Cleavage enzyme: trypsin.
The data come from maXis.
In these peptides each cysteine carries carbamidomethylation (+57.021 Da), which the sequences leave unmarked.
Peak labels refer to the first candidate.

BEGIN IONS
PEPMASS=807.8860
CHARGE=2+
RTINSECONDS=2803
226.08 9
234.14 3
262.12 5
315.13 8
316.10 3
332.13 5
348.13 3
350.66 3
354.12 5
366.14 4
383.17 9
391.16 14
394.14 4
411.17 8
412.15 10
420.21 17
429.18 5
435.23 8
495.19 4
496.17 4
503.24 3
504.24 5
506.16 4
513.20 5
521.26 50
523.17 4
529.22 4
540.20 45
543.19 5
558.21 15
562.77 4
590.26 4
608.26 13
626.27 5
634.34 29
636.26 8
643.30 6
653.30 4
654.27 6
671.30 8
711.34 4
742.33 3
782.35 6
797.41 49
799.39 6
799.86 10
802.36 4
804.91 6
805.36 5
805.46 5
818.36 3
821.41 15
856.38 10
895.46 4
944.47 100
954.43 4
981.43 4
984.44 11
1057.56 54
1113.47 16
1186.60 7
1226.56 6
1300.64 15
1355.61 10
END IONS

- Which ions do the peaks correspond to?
  234.14 = y2; 420.21 = y4; 521.26 = y5; 634.34 = y6; 797.41 = y7; 944.47 = y8; 1057.56 = y9; 1186.60 = y10; 1300.64 = y11; 315.13 = b3; 429.18 = b4; 558.21 = b5; 671.30 = b6; 818.36 = b7; 981.43 = b8; 503.24 = y5-H2O; 411.17 = b4-H2O; 412.15 = b4-NH3; 540.20 = b5-H2O; 653.30 = b6-H2O; 654.27 = b6-NH3

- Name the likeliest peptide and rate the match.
  EGQNEIFYITGESK (prob. 99%)
Probable co-eluting peptide: NFEIEQNCFPYR/2 at m/z 808.86, with 262.12 = b2; 391.16 = b3; 435.23 = y3; 504.24 = b4; 742.33 = y5; 856.38 = y6; 984.44 = y7; 1113.47 = y8; 1226.56 = y9; 1355.61 = y10